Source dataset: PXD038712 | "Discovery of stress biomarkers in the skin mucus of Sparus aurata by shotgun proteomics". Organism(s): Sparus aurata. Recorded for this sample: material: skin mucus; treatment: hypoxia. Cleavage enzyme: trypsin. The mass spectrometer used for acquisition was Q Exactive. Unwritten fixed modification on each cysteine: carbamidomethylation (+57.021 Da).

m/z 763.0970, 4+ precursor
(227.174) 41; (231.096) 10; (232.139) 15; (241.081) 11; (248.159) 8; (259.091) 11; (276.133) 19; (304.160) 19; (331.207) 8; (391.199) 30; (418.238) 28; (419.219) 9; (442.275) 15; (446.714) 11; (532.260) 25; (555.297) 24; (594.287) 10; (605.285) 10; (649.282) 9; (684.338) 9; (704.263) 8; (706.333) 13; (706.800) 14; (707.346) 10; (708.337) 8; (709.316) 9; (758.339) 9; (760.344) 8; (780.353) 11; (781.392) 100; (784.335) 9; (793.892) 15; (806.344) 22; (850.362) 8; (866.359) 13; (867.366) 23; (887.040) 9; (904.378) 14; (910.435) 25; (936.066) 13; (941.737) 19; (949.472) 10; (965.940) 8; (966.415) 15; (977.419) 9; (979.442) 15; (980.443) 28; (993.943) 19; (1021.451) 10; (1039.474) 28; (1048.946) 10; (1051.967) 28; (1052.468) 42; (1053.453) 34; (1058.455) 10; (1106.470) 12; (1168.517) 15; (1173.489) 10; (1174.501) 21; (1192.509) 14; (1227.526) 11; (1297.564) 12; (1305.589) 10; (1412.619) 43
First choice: ILFQEAHNGPTTEAQDEEEEPEHSVGR (prob. 99%)
PTMs: none
Elemental formula: C128H193N37O50
Explained intensity: 45%
Bonds covered: 15 of 26
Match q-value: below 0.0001
Protein match: non-specific serine/threonine protein kinase (TAOK1, A0A671UI65)
Organism: Sparus aurata
Order not fixed by the main ion series: F3-A6, H7-N8, G9-E13, A14-Q15, G26-R27
Marked peaks: 781.392 [y7]; 227.174 [b2]; 391.199 [y7^2]; 1039.474 [y9]; 418.238 [y4]; 910.435 [y8]; 555.297 [y5]; 806.344 [y14^2]; 1174.501 [y21^2]; 276.133 [FQ internal]; 941.737 [y25^3]; 1168.517 [y10]; 232.139 [y2]; 706.800 [y12^2]; 1297.564 [y11]; 241.081 [EE-H2O internal]; 446.714 [y8-H2O^2]; 259.091 [EE internal]; 1048.946 [y19^2]; 231.096 [TE internal]; 649.282 [y11^2]; 684.338 [y6]; 331.207 [y3]
Likely also present: MGERDDSLPPEFRPTEEER [z=3] - 304.160 [y2]; 704.263 [b6]; 760.344 [y6]; 904.378 [b8]; 1227.526 [b11]